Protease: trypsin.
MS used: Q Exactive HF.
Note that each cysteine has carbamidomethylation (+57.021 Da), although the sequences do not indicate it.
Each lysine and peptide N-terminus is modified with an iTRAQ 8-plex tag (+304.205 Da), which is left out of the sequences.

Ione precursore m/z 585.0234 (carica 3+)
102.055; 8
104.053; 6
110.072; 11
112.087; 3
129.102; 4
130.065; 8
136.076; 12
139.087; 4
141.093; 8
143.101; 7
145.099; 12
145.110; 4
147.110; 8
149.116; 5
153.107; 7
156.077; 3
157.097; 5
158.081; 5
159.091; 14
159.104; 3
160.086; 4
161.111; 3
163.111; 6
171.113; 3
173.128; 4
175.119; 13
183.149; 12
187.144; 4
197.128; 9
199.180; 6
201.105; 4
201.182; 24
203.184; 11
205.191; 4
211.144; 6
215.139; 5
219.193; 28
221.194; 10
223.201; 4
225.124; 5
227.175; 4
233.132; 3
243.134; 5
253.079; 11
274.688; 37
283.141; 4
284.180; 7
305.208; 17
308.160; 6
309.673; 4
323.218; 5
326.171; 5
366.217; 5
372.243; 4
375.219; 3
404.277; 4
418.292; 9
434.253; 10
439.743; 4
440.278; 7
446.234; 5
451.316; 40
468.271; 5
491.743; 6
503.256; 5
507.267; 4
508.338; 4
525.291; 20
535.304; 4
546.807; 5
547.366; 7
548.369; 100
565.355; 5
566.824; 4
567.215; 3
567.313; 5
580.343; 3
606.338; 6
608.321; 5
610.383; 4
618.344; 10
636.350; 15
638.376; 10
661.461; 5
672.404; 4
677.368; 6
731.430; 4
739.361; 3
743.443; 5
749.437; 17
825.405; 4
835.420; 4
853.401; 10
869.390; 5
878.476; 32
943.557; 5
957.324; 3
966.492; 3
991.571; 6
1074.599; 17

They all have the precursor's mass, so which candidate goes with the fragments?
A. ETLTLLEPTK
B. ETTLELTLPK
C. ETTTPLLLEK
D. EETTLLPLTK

Answer B: ETTLELTLPK. Ion types: b and y; matched: 4 for A, 10 for B, 4 for C and 4 for D.

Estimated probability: 0.99
Annotation:
m/z 451.316: y1+
m/z 548.369: y2+
m/z 274.688: y2++
m/z 661.461: y3+
m/z 434.253: b1+
m/z 535.304: b2+
m/z 636.350: b3+
m/z 749.437: b4+
m/z 878.476: b5+
m/z 991.571: b6+
m/z 618.344: b3-H2O+
m/z 731.430: b4-H2O+
m/z 1074.599: b7-H2O+
m/z 102.055: Imm-E